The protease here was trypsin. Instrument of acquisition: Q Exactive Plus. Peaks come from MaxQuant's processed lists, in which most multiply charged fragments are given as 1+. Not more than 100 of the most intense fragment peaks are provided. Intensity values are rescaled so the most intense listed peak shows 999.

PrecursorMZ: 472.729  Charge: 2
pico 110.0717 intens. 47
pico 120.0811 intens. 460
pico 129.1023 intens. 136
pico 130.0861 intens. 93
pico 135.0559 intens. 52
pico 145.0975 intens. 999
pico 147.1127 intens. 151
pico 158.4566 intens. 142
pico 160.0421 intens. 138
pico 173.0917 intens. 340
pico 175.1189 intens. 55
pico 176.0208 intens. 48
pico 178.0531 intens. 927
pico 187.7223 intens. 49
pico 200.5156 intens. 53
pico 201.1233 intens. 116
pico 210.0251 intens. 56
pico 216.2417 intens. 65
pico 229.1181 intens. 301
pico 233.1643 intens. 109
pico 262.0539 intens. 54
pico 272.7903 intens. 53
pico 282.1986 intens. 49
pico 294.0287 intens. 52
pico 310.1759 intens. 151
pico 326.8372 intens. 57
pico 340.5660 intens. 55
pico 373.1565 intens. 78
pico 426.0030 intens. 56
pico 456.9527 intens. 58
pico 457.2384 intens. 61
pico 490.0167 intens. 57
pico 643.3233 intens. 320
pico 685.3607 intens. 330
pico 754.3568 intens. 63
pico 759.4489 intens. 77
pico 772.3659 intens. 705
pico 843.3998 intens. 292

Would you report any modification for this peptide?
Modifications to report: none.

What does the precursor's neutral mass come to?
It is 943.443 Da, since (m/z − 1.00728) × 2 gives that value.

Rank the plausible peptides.
1. TAEWFYK, near certain

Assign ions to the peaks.
147.1127 → y1
310.1759 → y2
643.3233 → y4
772.3659 → y5
843.3998 → y6
173.0917 → b2
129.1023 → y1-H2O
130.0861 → y1-NH3
754.3568 → y5-H2O
145.0975 → a2
120.0811 → Imm-F

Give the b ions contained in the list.
b2.

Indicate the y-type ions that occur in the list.
y1, y2, y4, y5 and y6.

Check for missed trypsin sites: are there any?
None were missed.